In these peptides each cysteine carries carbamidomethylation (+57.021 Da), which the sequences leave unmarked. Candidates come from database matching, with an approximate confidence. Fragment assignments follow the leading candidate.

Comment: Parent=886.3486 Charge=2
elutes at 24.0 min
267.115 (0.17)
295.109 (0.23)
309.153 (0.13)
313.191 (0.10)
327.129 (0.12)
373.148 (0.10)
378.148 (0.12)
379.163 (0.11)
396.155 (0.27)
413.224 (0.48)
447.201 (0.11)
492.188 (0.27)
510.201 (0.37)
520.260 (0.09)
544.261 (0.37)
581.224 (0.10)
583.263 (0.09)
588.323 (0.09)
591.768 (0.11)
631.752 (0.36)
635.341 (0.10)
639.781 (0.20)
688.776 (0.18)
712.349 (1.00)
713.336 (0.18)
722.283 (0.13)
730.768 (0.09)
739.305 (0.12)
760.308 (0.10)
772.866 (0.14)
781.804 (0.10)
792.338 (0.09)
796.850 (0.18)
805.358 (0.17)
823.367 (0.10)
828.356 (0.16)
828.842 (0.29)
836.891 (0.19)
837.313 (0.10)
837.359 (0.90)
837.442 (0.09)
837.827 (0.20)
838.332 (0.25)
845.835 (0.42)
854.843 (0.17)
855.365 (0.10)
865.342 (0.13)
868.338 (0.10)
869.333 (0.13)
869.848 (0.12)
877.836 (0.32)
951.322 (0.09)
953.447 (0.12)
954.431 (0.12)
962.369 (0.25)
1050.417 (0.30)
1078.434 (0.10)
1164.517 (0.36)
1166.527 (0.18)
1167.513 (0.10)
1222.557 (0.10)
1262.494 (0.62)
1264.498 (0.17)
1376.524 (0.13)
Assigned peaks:
413.224 y3
544.261 y4
712.349 y6
1050.417 y9
1262.494 y11
631.752 y11 2+
1376.524 y12
688.776 y12 2+
739.305 y13 2+
295.109 b2
396.155 b3
510.201 b4
722.283 b6
1164.517 y11-H3PO4
639.781 y12-H3PO4 2+
378.148 b3-H2O
492.188 b4-H2O
962.369 b9-H3PO4
267.115 a2
837.359 precursor-H3PO4 2+
877.836 precursor-NH3 2+
327.129 internal NPD
Proposed sequence: M[Oxidation]FTNPDNGS[Phospho]PAMTHR [99%]
Mods: oxidation on M1 and phosphorylation on S9
Error: -1.6 ppm
Cleavages seen: 7 of 14
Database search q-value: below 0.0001
Protein match: Electrogenic sodium bicarbonate cotransporter 1 (SLC4A4, Q9Y6R1)
Position in protein: 237-251
Stretches of unproven order: M1-F2, P5-D6, N7-S9, P10-A11, T13-R15

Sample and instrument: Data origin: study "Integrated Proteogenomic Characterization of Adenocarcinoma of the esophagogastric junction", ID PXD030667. The sample was prepared from Homo sapiens. Peptides were produced with trypsin as the protease. The instrument used was autoflex.